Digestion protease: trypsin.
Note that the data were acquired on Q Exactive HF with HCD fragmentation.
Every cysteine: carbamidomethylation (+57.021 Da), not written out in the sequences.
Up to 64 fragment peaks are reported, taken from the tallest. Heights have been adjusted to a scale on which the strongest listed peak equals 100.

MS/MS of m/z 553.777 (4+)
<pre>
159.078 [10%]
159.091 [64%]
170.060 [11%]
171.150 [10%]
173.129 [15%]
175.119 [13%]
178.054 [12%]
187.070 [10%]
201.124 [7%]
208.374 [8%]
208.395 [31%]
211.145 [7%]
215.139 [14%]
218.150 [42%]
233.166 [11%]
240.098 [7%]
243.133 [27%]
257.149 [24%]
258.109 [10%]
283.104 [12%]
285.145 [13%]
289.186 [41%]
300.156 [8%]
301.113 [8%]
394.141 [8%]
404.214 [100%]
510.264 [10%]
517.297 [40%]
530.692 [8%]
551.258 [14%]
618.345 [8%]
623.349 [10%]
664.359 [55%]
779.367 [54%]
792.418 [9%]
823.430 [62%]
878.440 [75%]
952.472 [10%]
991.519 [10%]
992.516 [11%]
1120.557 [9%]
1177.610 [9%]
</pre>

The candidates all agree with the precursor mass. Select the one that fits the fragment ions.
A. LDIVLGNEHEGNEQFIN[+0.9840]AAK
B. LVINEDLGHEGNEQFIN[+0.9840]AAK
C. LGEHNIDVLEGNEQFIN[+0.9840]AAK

Option: C; peptide: LGEHNIDVLEGNEQFIN[+0.9840]AAK.

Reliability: 0.99
Peak identities:
| m/z | ion |
|---|---|
| 187.070 | int(GE) |
| 201.124 | y2-NH3 |
| 215.139 | int(LE-CO) |
| 218.150 | y2 |
| 240.098 | int(EQ-H2O) |
| 243.133 | int(LE) |
| 258.109 | int(EQ) |
| 283.104 | int(EGN-H2O) |
| 289.186 | y3 |
| 300.156 | b3 |
| 301.113 | int(EGN) |
| 404.214 | y4 |
| 517.297 | y5 |
| 551.258 | b5 |
| 664.359 | y6 |
| 779.367 | b7 |
| 792.418 | y7 |
| 878.440 | b8 |
| 991.519 | b9 |
| 992.516 | b9 isotope |
| 1120.557 | b10 |